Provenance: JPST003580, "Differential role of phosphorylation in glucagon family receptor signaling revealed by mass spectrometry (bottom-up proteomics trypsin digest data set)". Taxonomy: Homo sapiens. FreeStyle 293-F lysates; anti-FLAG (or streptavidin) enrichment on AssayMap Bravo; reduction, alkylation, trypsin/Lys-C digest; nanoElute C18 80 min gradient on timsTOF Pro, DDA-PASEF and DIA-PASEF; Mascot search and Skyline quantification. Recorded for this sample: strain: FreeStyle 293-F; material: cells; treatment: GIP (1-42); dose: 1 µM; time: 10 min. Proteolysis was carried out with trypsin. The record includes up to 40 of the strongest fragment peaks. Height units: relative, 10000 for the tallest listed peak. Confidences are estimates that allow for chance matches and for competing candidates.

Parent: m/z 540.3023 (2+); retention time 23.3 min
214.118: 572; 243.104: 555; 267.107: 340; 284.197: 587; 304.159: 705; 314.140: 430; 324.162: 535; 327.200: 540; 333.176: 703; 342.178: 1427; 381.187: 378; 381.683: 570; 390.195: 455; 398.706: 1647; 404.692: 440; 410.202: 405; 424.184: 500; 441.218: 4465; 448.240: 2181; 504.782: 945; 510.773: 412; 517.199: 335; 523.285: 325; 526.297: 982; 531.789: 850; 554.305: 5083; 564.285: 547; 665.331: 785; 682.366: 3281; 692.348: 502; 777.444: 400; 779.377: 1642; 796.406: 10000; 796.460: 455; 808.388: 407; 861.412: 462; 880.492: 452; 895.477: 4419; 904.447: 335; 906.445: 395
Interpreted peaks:
214.118 → VN internal
267.107 → HE internal
284.197 → b3
304.159 → y2
327.200 → LVN internal
333.176 → y5-NH3^2
342.178 → VNQ internal
390.195 → y6-NH3^2
398.706 → y6^2
441.218 → y3
448.240 → y7^2
504.782 → y8^2
526.297 → b5
531.789 → parent-NH3^2
554.305 → y4
665.331 → y5-NH3
682.366 → y5
779.377 → y6-NH3
796.406 → y6
895.477 → y7
Leading candidate: ALVNQLHER - almost certain, 99%
Elemental formula: C46H78N16O14; Explained intensity: 82%; Backbone bonds with an ion: 7 of 8; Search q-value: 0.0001; From protein: Methylcrotonoyl-CoA carboxylase beta chain, mitochondrial (MCCC2, Q9HCC0); Protein positions: 51-59; Taxon: Homo sapiens; Residues the ladder does not order: E8-R9